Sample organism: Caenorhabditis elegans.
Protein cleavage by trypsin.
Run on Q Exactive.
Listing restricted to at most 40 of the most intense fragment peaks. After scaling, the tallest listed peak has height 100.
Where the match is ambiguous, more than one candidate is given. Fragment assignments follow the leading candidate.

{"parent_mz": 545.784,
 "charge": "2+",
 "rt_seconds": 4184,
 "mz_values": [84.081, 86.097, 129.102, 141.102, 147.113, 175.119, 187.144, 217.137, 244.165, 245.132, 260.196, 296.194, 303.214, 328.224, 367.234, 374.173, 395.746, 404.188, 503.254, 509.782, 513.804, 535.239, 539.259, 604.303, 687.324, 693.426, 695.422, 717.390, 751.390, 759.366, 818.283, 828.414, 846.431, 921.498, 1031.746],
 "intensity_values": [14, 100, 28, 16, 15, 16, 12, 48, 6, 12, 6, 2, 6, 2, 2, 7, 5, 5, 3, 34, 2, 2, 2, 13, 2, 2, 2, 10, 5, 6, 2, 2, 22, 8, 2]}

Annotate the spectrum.
86.097 = imm L/I, 175.119 = y1, 217.137 = a2, 245.132 = b2, 374.173 = b3, 404.188 = y3, 503.254 = y4, 604.303 = y5, 717.390 = y6, 828.414 = y7-18, 846.431 = y7

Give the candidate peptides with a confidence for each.
MIEITVNDR [confident, 99%]

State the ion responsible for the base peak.
The m/z 86.097 peak is imm L/I, meaning the immonium ion of leucine or isoleucine.